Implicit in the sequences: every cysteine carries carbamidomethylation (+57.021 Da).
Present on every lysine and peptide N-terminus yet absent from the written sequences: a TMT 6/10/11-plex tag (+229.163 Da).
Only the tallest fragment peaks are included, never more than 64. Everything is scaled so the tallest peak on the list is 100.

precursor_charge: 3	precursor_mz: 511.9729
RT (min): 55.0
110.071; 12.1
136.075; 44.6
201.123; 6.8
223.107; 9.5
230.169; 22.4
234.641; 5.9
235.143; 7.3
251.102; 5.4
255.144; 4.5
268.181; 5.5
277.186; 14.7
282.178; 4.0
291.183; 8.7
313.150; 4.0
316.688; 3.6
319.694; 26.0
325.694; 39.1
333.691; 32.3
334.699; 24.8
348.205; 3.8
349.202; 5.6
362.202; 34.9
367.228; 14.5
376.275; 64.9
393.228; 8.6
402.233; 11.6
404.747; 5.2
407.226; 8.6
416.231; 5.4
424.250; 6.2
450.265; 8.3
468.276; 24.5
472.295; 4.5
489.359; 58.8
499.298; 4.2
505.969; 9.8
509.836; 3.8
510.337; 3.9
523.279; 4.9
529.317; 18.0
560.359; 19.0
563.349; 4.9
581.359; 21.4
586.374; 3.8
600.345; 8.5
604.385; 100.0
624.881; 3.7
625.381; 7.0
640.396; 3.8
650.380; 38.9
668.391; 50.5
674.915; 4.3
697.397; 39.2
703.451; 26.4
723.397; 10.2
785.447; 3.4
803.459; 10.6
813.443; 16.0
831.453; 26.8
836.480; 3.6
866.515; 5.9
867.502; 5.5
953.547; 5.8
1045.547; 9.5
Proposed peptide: HTLSYVDIK (99%)
Precursor mass error: +0.0 ppm; Bonds covered: 8 of 8; Protein: Succinate dehydrogenase [ubiquinone] flavoprotein subunit, mitochondrial (SDHA, A0ABI7VTC6); Measured neutral mass: 1532.897 Da
Fragment annotation: 110.071: immonium H, 136.075: immonium Y, 201.123: internal LS, 223.107: internal SY-CO, 230.169: whole tag, 234.641: b2^2, 251.102: internal SY, 282.178: b3-H2O^2, 291.183: b3^2, 325.694: b4-H2O^2, 334.699: b4^2, 367.228: b1, 376.275: y1, 407.226: b5-H2O^2, 416.231: b5^2, 450.265: b2-H2O, 468.276: b2, 489.359: y2, 505.969: parent-H2O^3, 523.279: b7^2, 563.349: b3-H2O, 581.359: b3, 586.374: y3-H2O, 604.385: y3, 640.396: a4, 650.380: b4-H2O, 668.391: b4, 703.451: y4, 803.459: a5, 813.443: b5-H2O, 831.453: b5, 866.515: y5, 953.547: y6, 1045.547: b7
Likely also present: LEGHGLPTNLPR, charge 3, m/z 511.63; its peaks: 472.295: b2, 499.298: y4, 529.317: b3, 600.345: y5, 697.397: y6, 723.397: b5, 836.480: b6, 867.502: y8

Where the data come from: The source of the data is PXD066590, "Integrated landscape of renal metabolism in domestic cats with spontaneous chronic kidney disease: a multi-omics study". In terms of species, the sample is from Felis catus. Proteins were proteolysed with trypsin. MS instrument: Orbitrap Fusion Lumos.